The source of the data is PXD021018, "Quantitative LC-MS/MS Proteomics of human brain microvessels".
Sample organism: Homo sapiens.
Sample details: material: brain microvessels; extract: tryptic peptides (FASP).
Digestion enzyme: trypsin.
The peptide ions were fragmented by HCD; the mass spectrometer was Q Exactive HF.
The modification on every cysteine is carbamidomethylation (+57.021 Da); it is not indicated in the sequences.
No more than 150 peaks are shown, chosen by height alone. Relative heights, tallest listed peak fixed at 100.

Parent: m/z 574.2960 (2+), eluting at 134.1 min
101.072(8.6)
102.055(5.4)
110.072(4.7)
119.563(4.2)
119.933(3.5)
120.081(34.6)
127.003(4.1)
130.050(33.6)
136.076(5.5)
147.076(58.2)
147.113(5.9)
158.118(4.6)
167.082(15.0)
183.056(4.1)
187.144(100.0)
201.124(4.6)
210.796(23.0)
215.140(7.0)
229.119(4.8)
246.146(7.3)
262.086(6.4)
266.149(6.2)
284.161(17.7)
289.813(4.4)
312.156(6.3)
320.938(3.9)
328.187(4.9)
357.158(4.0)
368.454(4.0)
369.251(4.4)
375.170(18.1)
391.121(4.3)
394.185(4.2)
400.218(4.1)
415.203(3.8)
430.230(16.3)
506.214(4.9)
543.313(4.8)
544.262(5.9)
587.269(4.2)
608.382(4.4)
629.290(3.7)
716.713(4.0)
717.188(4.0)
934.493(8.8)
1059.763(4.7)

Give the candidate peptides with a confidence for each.
* TCLMVLPSVQ (99%)

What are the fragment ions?
147.08: y1, 246.15: y2, 430.23: y4, 543.31: y5, 262.09: b2, 375.17: b3, 506.21: b4, 130.05: y1-17, 229.12: y2-17, 357.16: b3-18, 587.27: b5-18, 266.15: internal PSV-18, 284.16: internal PSV, 101.07: immonium Q

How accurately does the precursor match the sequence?
The calculated m/z equals 574.2961; accordingly, the error equals -0.2 ppm.

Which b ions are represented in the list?
b2, b3 and b4.

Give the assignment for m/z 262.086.
What appears at m/z 262.086 is b2, namely the first 2 residues (TC), charge 1+.